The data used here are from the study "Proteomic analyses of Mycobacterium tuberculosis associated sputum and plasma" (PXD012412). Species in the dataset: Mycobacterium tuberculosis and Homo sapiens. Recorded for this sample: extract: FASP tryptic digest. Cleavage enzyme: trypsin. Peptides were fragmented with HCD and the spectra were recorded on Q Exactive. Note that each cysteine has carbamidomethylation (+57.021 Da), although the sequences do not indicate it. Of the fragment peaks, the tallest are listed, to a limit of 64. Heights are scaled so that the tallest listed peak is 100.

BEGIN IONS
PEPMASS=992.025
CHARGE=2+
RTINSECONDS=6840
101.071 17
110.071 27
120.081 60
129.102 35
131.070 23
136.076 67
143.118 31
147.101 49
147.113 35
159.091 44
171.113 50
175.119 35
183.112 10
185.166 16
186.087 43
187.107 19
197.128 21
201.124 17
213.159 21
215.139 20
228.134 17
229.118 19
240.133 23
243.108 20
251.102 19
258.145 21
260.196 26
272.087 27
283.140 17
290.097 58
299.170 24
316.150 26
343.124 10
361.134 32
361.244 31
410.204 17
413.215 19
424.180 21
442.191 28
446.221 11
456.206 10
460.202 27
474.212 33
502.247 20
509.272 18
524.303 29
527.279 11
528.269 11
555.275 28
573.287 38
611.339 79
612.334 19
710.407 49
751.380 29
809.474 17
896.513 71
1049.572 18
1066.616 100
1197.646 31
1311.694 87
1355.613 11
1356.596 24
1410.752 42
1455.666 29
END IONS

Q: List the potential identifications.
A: VASSDLVNMGISVVSYTLK [0.99]

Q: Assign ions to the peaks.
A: 147.113 [y1], 260.196 [y2], 361.244 [y3], 524.303 [y4], 611.339 [y5], 710.407 [y6], 809.474 [y7], 896.513 [y8], 1066.616 [y10], 1197.646 [y11], 1311.694 [y12], 1410.752 [y13], 171.113 [b2], 258.145 [b3], 460.202 [b5], 573.287 [b6], 129.102 [y1-H2O], 240.133 [b3-H2O], 442.191 [b5-H2O], 555.275 [b6-H2O], 143.118 [a2], 183.112 [internal-IS-H2O], 185.166 [internal-LV-CO], 187.107 [internal-SV], 197.128 [internal-TL-H2O], 201.124 [internal-IS], 213.159 [internal-LV], 215.139 [internal-TL], 229.118 [internal-DL], 251.102 [internal-SY], 272.087 [internal-SSD-H2O], 290.097 [internal-SSD], 316.150 [internal-SDL], 361.134 [internal-ASSD], 136.076 [Y immonium]

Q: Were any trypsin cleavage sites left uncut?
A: Zero.